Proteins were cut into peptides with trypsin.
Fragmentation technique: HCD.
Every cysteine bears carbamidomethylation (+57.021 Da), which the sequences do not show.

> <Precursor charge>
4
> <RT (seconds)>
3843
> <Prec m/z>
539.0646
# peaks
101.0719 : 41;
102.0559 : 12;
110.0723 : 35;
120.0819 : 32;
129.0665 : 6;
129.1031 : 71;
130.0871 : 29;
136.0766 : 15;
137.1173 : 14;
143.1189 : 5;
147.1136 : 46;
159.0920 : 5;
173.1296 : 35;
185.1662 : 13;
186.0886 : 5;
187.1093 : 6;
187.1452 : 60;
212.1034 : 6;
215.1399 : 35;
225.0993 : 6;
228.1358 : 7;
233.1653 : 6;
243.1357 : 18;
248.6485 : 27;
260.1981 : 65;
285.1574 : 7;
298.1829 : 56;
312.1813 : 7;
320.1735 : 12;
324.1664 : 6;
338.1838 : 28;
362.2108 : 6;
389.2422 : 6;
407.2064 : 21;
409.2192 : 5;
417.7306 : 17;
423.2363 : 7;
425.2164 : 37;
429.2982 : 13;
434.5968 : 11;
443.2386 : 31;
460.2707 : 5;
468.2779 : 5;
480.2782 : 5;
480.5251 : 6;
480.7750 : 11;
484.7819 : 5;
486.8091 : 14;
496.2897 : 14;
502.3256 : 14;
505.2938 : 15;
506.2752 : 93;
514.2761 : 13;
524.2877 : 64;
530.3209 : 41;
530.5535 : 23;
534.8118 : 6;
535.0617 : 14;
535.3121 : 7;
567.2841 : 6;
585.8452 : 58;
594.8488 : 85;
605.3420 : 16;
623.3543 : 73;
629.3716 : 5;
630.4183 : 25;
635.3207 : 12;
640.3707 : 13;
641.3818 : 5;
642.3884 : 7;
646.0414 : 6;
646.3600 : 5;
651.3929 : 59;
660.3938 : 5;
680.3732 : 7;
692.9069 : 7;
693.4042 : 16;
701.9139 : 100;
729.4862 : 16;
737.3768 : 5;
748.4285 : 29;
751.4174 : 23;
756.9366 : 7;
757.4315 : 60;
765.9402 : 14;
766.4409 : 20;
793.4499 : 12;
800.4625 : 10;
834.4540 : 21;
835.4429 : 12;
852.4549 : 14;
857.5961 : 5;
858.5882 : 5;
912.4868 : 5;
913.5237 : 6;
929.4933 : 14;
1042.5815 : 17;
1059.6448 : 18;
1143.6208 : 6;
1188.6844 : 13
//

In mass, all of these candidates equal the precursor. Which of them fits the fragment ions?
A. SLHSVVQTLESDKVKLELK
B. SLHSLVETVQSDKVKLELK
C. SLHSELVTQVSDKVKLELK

It's A: SLHSVVQTLESDKVKLELK. A count of matched b and y ions gives 25 for A, 13 for B and 14 for C.

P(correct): 99%
Peak identities: {"147.1136": "y1", "260.1981": "y2", "389.2422": "y3", "502.3256": "y4", "630.4183": "y5", "729.4862": "y6", "857.5961": "y7", "429.2982": "y7++", "486.8091": "y8++", "1059.6448": "y9", "530.3209": "y9++", "1188.6844": "y10", "594.8488": "y10++", "651.3929": "y11++", "434.5968": "y11+++", "701.9139": "y12++", "468.2779": "y12+++", "765.9402": "y13++", "338.1838": "b3", "425.2164": "b4", "524.2877": "b5", "623.3543": "b6", "312.1813": "b6++", "751.4174": "b7", "852.4549": "b8", "129.1031": "y1-H2O", "130.0871": "y1-NH3", "585.8452": "y10-H2O++", "642.3884": "y11-H2O++", "692.9069": "y12-H2O++", "693.4042": "y12-NH3++", "756.9366": "y13-H2O++", "757.4315": "y13-NH3++", "320.1735": "b3-H2O", "407.2064": "b4-H2O", "506.2752": "b5-H2O", "605.3420": "b6-H2O", "834.4540": "b8-H2O", "835.4429": "b8-NH3", "417.7306": "b8-H2O++", "173.1296": "a2", "496.2897": "a5", "534.8118": "precursor-NH3++++", "187.1093": "int. SV", "187.1452": "int. TL-CO", "215.1399": "int. TL", "225.0993": "int. HS", "228.1358": "int. VQ", "243.1357": "int. LE", "324.1664": "int. HSV", "423.2363": "int. HSVV", "101.0719": "immonium Q", "102.0559": "immonium E", "110.0723": "immonium H", "535.0617": "precursor-NH3++++ isotope", "535.3121": "precursor-NH3++++ 2nd isotope", "766.4409": "y13++ isotope"}